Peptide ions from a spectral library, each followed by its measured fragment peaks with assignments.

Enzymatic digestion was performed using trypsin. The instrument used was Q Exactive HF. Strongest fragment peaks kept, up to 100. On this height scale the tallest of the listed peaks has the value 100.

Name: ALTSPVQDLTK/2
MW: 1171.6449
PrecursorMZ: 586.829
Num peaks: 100
120.081 51
127.086 10
129.055 10
129.066 7
129.102 100 y(1)-H2O
130.065 12
130.087 21 y(1)-NH3
136.076 66
141.065 5
141.102 16
143.082 6
143.118 10
147.065 7
147.113 18 y(1)
155.081 12
155.118 6
156.077 17
157.096 9
157.133 88 a(2)
158.093 13
159.091 8
159.113 15
161.093 11
165.076 18
166.061 7
167.081 8
169.097 24
169.133 31
171.076 17
171.739 5
173.093 5
173.129 7
175.120 44
183.149 9
185.092 6
185.128 42 b(2)
185.165 14
186.124 10
187.107 6
187.145 7
189.088 9
197.128 21
201.123 16
203.102 8
207.628 5
212.103 7
215.138 9
218.599 6
218.618 5
223.107 24
226.119 15
226.155 9
228.134 10
229.092 7
229.117 6
233.129 8
240.135 10
244.091 10
244.130 10
246.182 6
248.160 12 y(2)
251.101 7
268.134 10
268.166 19 b(3)-H2O
272.172 6
279.134 24
283.142 7
286.140 8 int. TSP
286.176 7 b(3)
300.162 6
312.159 9
325.187 16 int. PVQ
332.162 10
350.220 6
355.198 8 b(4)-H2O
361.242 12 y(3)
379.424 5
397.219 16
400.729 13 y(7) 2+
414.244 27
440.212 30 int. PVQD
463.757 6
476.271 11 y(4)
484.751 6
485.280 19
486.290 8
553.300 8 int. PVQDL
568.885 5
584.351 44
604.326 23 y(5)
652.321 7
659.291 7
683.419 11
703.396 10 y(6)
800.450 46 y(7)
865.429 13
867.427 7
887.472 13 y(8)
893.418 10
988.521 15 y(9)
Posterior probability: 99%

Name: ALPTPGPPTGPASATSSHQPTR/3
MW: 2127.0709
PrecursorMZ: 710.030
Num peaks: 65
120.081 27
127.087 36
129.102 100
130.087 11
136.076 41
147.113 19
155.081 67
156.077 34
157.133 27 a(2)
167.081 13
169.062 12
169.097 16
169.133 14
171.113 66
175.119 64 y(1)
181.097 33
183.149 10
185.092 11
185.128 16 b(2)
199.107 54
200.138 10
201.124 11
209.092 12
215.139 13
216.495 24
221.101 10
226.119 27 int. GPA
226.156 10
235.108 25
238.118 10 int. TPG-H2O
240.133 12
244.093 9
249.092 9
252.134 19 int. PGP
253.092 13
256.130 11 int. TPG
272.170 75
273.177 11
278.151 13
283.104 14
353.182 13 int. PTPG
373.219 56 y(3)
425.813 9
482.234 12
501.278 14 y(4)
600.122 10
620.304 20 y(12) 2+
638.335 27 y(5)
648.824 12 y(13) 2+
701.357 34
725.362 19 y(6)
747.864 22 y(15) 2+
796.390 49 y(16) 2+
812.400 20 y(7)
813.392 10
824.902 13 y(17) 2+
873.422 14 y(18) 2+
913.444 24 y(8)
914.428 12
951.452 13
1071.525 15 y(10)
1239.613 19 y(12)
1240.600 14
1296.637 16 y(13)
1494.722 22 y(15)
Posterior probability: 99%